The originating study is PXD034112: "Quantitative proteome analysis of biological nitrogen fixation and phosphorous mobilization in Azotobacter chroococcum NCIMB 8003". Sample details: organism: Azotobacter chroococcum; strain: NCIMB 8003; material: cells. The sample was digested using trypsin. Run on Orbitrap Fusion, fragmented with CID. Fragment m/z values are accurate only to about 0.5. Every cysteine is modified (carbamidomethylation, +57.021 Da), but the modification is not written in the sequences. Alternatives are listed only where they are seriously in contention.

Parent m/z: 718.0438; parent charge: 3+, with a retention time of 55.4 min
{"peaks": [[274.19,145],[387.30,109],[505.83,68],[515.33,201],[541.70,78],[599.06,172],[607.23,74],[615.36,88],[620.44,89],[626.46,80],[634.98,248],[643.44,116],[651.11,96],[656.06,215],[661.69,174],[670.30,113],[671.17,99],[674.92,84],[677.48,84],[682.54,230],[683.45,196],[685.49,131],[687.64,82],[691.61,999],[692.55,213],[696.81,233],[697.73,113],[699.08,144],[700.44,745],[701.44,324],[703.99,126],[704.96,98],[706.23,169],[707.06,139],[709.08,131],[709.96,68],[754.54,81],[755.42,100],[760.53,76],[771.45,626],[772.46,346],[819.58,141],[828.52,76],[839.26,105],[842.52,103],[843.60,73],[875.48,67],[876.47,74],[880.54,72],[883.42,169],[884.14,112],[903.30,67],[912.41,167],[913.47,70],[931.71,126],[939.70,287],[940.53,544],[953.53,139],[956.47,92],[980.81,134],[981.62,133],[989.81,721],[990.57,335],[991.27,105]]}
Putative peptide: GQHFDQLIAADNAAGQQLVR, 0.99
Modifications: none | Formula: C92H146N30O30 | Calculated mass: 2151.0821 Da | Error: +12.7 ppm | Intensity explained: 48% | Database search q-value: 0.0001 | Neutral mass: 2151.110 Da | Residues the ladder does not order: G1-I8, A10-D11
Peak annotations:
b13²⁺	691.61
y6	700.44
b19²⁺	989.81
y7	771.45
y7 13C	772.46
y6 13C	701.44
b12²⁺	656.06
y4	515.33
b11²⁺ or y12-NH3²⁺	599.06
b17²⁺	883.42
y2	274.19
b16²⁺	819.58
y5	643.44
y3	387.30
y8	842.52
b15²⁺	755.42
y9	956.47
y5-NH3	626.46
y12²⁺	607.23
b9²⁺	505.83